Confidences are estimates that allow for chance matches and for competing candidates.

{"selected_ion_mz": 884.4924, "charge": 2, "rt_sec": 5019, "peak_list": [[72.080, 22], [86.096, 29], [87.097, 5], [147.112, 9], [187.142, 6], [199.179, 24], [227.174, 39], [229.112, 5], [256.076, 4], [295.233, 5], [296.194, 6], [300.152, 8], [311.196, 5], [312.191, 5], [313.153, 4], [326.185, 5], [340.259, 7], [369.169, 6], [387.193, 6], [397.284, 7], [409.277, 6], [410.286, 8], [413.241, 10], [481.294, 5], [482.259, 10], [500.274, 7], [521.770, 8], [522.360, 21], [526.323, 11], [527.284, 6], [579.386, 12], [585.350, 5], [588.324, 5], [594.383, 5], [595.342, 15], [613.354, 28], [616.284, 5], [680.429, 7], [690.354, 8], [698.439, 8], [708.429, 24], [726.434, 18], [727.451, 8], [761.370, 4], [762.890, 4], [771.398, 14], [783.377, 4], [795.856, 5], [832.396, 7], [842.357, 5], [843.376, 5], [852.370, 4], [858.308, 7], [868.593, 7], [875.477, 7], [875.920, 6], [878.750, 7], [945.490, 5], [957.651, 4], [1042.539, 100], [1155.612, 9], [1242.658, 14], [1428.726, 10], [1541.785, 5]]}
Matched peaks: y1 = 147.112, y5 = 588.324, y7 = 832.396, y8 = 945.490, y9 = 1042.539, y9 2+ = 521.770, y10 = 1155.612, y11 = 1242.658, y13 = 1428.726, y14 = 1541.785, y14 2+ = 771.398, b2 = 227.174, b3 = 340.259, b4 = 397.284, b5 = 526.323, b6 = 613.354, b7 = 726.434, y14-NH3 2+ = 762.890, b6-H2O = 595.342, b7-H2O = 708.429, a2 = 199.179, a7 = 698.439, parent-H2O 2+ = 875.477, int IGE = 300.152, immonium L/I = 86.096, immonium L/I iso1 = 87.097
Peptide candidates:
- LLIGESIPLDEEQALK: near certain
Calculated monoisotopic mass: 1766.9666 Da
Mass error: +2.1 ppm
Species: Haloferax mediterranei
Residues the ladder does not order: D10-E11, E12-L15

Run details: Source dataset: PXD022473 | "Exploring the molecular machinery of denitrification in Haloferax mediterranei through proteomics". Sample: Haloferax mediterranei ATCC 33500. Sample conditions: strain: R-4 (ATCC 33500); material: membrane fraction (detergent micelles); genotype: wild type; treatment: anaerobic with 50 mM nitrate (denitrifying); time: 6 days anaerobic incubation; medium: 20% salt water with 0.5% yeast extract; extract: Triton X-100 solubilised membrane proteins; method: reversed-phase peptide LC, positive ESI QTOF, Auto MS/MS. Digest: trypsin. The technique used to fragment the peptides was CID.